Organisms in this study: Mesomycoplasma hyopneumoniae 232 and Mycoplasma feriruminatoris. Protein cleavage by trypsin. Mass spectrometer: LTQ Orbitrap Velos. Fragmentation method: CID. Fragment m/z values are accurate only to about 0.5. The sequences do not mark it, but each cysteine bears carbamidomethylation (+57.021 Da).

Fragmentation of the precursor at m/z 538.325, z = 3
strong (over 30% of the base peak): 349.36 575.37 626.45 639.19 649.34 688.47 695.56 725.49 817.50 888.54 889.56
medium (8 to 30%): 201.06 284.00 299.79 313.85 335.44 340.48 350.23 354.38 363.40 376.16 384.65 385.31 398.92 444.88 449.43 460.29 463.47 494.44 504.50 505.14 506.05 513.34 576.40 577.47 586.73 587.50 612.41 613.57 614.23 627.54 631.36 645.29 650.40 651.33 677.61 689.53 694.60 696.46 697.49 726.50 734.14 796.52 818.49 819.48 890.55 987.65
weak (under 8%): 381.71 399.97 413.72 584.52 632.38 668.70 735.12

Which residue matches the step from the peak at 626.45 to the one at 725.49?
The spacing of 99.04 matches valine (V), whose residue mass is 99.07.

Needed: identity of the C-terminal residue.
K, lysine.

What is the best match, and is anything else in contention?
1. RKVEIVAEIDSLLK	99%

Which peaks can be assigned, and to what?
b5 2+ (313.85), b6 2+ (363.40), b7 2+ (398.92), y8 2+ (444.88), y4 (460.29), b8 2+ (463.47), y9 2+ (494.44), b4 (513.34), y5 (575.37), y5 13C (576.40), b10 2+ (577.47), b5 (626.45), b5 13C (627.54), b12-H2O 2+ (668.70), b12 2+ (677.61), y6 (688.47), y6 13C (689.53), a6 (697.49), b6 (725.49), b6 13C (726.50), b13 2+ (734.14), b7 (796.52), y7 (817.50), y7 13C (818.49), y8 (888.54), y8 13C (889.56), y9 (987.65)

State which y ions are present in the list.
y4, y5, y6, y7, y8 and y9.

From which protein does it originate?
Large ribosomal subunit protein uL10 (rplJ, Q5ZZR9, Mesomycoplasma hyopneumoniae), residues 25 to 38.

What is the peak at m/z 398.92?
You are looking at b7 2+ at m/z 398.92, which corresponds to the first 7 residues (RKVEIVA), charge 2+.